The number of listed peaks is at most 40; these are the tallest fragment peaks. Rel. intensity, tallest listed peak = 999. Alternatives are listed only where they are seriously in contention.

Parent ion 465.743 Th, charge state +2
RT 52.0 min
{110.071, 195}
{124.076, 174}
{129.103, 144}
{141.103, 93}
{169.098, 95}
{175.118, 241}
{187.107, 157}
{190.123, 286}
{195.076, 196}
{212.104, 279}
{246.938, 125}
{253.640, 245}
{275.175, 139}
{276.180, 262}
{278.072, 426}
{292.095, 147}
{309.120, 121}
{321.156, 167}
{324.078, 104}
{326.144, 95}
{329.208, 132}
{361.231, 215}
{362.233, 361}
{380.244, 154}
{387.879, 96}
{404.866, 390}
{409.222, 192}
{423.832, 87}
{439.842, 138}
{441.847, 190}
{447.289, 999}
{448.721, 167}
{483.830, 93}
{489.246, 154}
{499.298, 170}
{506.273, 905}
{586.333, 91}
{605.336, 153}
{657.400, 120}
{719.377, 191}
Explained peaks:
mz,ion
175.118,y(1) +R
409.222,y(3) +AY
506.273,y(4) +P
253.640,y(4)^2
605.336,y(5) +V
719.377,y(6) +N
212.104,b(2) +NP
326.144,b(3) +N
321.156,y(2)-17
489.246,y(4)-17
195.076,b(2)-17
309.120,b(3)-17
Match: NPNVPAYR
Estimated confidence: almost certain
Modified residues: none; Calculated monoisotopic mass: 929.4719 Da; Explained intensity: 34%; Backbone bonds with an ion: 5 of 7; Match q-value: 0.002; Source protein: 2-(3-amino-3-carboxypropyl)histidine synthase subunit 1 (DPH1, Q9BZG8); Location: 243-250; Protein's organism: Homo sapiens; Residues the ladder does not order: N1-P2, A6-Y7

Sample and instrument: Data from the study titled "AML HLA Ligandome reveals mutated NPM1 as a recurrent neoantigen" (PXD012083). The sample was prepared from Homo sapiens. Experimental condition: material: peripheral blood mononuclear cells; clinical group: acute myeloid leukemia; extract: HLA-bound peptides (immunoprecipitation). These are peptides measured without any protease digest. Fragmented by HCD.